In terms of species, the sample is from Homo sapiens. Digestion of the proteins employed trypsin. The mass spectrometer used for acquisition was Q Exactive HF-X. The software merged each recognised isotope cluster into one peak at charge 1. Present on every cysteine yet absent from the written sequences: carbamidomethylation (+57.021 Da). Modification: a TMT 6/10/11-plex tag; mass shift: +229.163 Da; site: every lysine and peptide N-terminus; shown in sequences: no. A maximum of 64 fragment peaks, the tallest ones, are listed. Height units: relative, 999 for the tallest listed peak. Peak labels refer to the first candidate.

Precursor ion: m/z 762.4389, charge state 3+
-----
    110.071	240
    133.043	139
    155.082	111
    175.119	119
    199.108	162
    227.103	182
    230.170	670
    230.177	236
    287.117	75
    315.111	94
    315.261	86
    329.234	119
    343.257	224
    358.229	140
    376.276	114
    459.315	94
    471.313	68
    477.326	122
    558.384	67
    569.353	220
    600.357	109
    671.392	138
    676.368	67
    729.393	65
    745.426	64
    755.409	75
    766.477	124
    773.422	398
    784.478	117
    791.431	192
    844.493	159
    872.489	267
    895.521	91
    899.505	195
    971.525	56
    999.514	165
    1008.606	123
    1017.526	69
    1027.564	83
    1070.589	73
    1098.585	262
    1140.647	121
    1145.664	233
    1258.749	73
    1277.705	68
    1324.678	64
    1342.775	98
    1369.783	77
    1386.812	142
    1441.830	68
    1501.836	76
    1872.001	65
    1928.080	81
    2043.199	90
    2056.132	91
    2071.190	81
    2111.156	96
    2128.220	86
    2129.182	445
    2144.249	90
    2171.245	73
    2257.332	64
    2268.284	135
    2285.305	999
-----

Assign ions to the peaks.
mz,ion
175.119,y1
766.477,y4
895.521,y5
1008.606,y6
1145.664,y7
1258.749,y8
1386.812,y9
1501.836,y10
1928.080,y14
358.229,b1
471.313,b2
600.357,b3
671.392,b4
784.478,b5
899.505,b6
1027.564,b7
1140.647,b8
1277.705,b9
1369.783,y9-NH3
2285.305,parent
110.071,Imm-H
230.170,whole tag

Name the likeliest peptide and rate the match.
QLEAIDQLHLEYAKR (prob. 0.99)

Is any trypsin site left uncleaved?
The count is 1, after K14.

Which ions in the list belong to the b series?
b1, b2, b3, b4, b5, b6, b7, b8 and b9.

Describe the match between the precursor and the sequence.
By calculation the m/z is 762.4388, which means an error of +0.2 ppm.